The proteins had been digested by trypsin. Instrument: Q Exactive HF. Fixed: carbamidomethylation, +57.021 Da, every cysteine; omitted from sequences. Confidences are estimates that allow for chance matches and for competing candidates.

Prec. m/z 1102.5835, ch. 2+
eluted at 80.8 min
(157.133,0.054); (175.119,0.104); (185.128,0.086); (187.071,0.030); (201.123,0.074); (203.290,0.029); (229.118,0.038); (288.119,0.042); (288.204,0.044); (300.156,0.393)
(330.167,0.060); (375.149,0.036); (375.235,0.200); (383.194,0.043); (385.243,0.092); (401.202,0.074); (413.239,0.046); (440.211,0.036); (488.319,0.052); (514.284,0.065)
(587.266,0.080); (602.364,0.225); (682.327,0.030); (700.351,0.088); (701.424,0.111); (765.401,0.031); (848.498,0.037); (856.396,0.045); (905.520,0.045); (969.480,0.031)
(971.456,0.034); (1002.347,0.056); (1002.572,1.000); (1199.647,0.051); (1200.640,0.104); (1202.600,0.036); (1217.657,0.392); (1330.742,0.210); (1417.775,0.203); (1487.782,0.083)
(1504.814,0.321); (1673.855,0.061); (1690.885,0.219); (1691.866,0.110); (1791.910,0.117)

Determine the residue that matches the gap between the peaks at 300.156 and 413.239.
The distance between the peaks is 113.083, which fits the residue mass of leucine or isoleucine (L/I), 113.084.

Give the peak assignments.
- 175.119: y1
- 288.204: y2
- 375.235: y3
- 488.319: y4
- 602.364: y5
- 701.424: y6
- 848.498: y7
- 905.520: y8
- 1002.572: y9
- 1217.657: y11
- 1330.742: y12
- 1417.775: y13
- 1504.814: y14
- 1690.885: y16
- 1791.910: y17
- 185.128: b2
- 300.156: b3
- 413.239: b4
- 514.284: b5
- 700.351: b7
- 1202.600: b12
- 1199.647: y11-H2O
- 1200.640: y11-NH3
- 1487.782: y14-NH3
- 1673.855: y16-NH3
- 856.396: b9-H2O
- 969.480: b10-H2O
- 157.133: a2
- 385.243: a4
- 187.071: internal-GE
- 201.123: internal-SL
- 229.118: internal-LD
- 288.119: internal-TGE
- 330.167: internal-DIT
- 375.149: internal-TGES
- 401.202: internal-ITGE

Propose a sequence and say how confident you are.
ALDITGESSLNTPGFVNISLR (confidence 0.99)

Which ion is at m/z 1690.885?
Peak m/z 1690.885 -> y16: the last 16 residues (GESSLNTPGFVNISLR), charge 1+.